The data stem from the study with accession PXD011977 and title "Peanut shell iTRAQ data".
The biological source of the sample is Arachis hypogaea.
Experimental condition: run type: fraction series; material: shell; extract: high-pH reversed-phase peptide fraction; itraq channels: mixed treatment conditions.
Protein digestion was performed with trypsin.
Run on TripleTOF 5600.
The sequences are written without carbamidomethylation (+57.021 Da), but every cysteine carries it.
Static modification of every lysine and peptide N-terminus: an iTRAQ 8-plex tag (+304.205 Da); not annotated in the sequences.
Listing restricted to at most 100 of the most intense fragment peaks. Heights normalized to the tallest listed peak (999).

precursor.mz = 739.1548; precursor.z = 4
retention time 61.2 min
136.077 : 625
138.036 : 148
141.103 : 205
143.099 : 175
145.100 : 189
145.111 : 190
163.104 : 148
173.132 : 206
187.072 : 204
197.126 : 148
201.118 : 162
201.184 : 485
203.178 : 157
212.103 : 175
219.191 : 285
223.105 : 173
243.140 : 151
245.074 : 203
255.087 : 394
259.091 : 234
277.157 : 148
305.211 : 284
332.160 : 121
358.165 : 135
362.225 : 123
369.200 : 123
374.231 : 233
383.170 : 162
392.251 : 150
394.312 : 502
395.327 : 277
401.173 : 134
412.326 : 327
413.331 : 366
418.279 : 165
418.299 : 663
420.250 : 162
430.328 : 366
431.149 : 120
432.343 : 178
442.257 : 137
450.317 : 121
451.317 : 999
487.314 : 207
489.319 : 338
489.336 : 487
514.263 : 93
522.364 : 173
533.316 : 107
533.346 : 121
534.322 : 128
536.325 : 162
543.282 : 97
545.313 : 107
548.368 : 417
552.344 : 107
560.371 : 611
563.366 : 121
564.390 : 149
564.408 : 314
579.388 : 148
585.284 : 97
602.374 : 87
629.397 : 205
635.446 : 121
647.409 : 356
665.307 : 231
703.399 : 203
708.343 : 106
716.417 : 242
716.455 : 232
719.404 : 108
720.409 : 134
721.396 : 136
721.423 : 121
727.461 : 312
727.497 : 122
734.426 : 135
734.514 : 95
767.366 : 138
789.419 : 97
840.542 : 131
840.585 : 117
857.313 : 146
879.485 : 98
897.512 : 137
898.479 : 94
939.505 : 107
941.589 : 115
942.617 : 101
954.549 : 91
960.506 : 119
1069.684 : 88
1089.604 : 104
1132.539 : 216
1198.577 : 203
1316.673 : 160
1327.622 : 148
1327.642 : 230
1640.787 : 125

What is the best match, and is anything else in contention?
LAASSYGEDELMSLIQTLYIK, probability 99%

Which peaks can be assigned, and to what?
451.317	y1
564.408	y2
727.461	y3
840.542	y4
941.589	y5
418.299	b1
489.336	b2
560.371	b3
647.409	b4
734.426	b5
897.512	b6
1198.577	b9
1327.642	b10
629.397	b4-18
716.417	b5-18
879.485	b6-18
1640.787	b13-18
136.077	immonium Y
305.211	whole tag